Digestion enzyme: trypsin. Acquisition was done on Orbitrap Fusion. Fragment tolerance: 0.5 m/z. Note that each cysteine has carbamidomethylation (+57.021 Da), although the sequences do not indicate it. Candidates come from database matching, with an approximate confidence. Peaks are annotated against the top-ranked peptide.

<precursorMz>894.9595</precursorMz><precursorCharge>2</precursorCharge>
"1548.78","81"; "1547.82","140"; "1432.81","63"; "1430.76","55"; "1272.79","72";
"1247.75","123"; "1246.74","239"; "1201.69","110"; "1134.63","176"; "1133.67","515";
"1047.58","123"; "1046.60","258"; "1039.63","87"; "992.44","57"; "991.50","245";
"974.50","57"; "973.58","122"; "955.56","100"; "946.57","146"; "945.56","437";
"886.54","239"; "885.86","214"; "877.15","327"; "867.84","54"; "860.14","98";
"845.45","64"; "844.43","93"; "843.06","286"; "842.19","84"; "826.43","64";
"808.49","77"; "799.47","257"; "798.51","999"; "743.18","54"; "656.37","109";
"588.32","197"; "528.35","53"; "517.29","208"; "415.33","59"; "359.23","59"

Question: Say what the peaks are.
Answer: 359.23 -> y3, 517.29 -> y5, 588.32 -> y6, 656.37 -> b6, 798.51 -> y8, 799.47 -> y8 isotope, 826.43 -> b8-H2O, 844.43 -> b8, 845.45 -> b8 isotope, 885.86 -> precursor-H2O++, 945.56 -> y9, 946.57 -> y9 isotope, 973.58 -> b9-H2O, 991.50 -> b9, 992.44 -> b9 isotope, 1046.60 -> y10, 1047.58 -> y10 isotope, 1133.67 -> y11, 1134.63 -> y11 isotope, 1201.69 -> b11, 1246.74 -> y12, 1247.75 -> y12 isotope, 1272.79 -> b12, 1430.76 -> b14, 1432.81 -> y14, 1547.82 -> y15, 1548.78 -> y15 isotope

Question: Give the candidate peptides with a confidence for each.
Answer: LQDGELSTFPIAGTSPR
Conf.: very strong, 99%
Other contenders: nothing close

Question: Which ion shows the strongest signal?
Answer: The signal at m/z 798.51 corresponds to y8, namely the last 8 residues (PIAGTSPR), charge 1+.

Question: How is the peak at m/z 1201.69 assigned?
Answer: That's b11 at m/z 1201.69, in other words the first 11 residues (LQDGELSTFPI), charge 1+.

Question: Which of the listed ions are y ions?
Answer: y3, y5, y6, y8, y9, y10, y11, y12, y14 and y15.

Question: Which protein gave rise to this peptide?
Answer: Anthranilate synthase component 1 (trpE, A0ABT5UJD0), residues 292 to 308.